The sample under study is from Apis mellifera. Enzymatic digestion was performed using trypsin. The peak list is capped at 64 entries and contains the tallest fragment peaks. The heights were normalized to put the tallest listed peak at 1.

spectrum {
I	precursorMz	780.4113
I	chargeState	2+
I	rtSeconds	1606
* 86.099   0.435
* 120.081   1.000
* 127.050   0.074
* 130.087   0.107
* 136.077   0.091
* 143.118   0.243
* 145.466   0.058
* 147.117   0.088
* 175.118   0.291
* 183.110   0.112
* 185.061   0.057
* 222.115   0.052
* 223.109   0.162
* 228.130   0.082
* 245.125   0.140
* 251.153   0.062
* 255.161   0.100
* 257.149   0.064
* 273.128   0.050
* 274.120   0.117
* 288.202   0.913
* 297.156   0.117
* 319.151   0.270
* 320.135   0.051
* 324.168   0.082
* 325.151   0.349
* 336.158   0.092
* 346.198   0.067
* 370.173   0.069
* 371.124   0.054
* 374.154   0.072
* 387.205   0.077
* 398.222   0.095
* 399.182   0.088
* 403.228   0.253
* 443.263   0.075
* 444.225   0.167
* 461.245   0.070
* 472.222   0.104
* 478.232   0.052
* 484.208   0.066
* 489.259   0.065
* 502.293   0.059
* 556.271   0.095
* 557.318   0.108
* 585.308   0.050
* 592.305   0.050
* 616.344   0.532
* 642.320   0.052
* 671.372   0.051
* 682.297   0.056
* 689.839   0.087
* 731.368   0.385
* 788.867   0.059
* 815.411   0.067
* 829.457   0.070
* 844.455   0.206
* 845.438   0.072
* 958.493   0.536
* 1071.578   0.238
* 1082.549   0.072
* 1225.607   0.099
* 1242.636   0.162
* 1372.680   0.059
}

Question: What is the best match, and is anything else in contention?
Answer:
1) GLFGNINLDNVDIR: 0.99

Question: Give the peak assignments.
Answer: 86.099 is immonium L/I, 120.081 is immonium F, 143.118 is a2, 175.118 is y1, 228.130 is NI internal, 288.202 is y2, 403.228 is y3, 472.222 is b5-NH3, 502.293 is y4, 585.308 is b6-NH3, 616.344 is y5, 731.368 is y6, 829.457 is b8, 844.455 is y7, 958.493 is y8, 1071.578 is y9, 1225.607 is y11-NH3, 1242.636 is y11, 1372.680 is y12-NH3

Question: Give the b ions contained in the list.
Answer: b8.